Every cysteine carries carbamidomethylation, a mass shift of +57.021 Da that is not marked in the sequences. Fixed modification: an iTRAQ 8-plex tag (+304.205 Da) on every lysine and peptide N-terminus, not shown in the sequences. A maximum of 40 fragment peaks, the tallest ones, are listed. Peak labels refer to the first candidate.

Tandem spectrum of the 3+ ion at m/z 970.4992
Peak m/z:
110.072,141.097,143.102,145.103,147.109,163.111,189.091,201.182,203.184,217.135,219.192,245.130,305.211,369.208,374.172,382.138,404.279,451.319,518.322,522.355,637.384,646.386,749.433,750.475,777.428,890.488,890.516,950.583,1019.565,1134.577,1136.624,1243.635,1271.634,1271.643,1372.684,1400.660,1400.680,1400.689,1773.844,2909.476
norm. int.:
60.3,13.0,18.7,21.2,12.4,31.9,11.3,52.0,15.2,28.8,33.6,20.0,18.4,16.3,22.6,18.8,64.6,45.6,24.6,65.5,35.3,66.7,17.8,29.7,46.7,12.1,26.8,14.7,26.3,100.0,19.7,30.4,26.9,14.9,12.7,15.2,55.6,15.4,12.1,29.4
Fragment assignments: 451.319 = y1; 522.355 = y2; 637.384 = y3; 750.475 = y4; 950.583 = y6; 1136.624 = y8; 404.279 = b1; 518.322 = b2; 646.386 = b3; 777.428 = b4; 890.516 = b5; 1019.565 = b6; 1134.577 = b7; 1271.634 = b8; 1400.680 = b9; 1773.844 = b12; 749.433 = a4; 1243.635 = a8; 1372.684 = a9; 2909.476 = parent; 245.130 = MI internal; 374.172 = EPF internal; 382.138 = EDH internal; 110.072 = imm(H); 305.211 = cleaved tag
Sequence: VNQMIEDHEPFEGESLLDAK
Match confidence: very high, 99%
Formula: C113[13C]14H201N31[15N]2O42S | Intensity explained: 74% | Bonds covered: 15 of 19 | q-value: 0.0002

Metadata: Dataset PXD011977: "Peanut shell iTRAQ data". Species of origin: Arachis hypogaea. Sample conditions: run type: fraction series; material: shell; extract: high-pH reversed-phase peptide fraction; itraq channels: mixed treatment conditions. The digestion used trypsin. Mass spectrometer: TripleTOF 5600.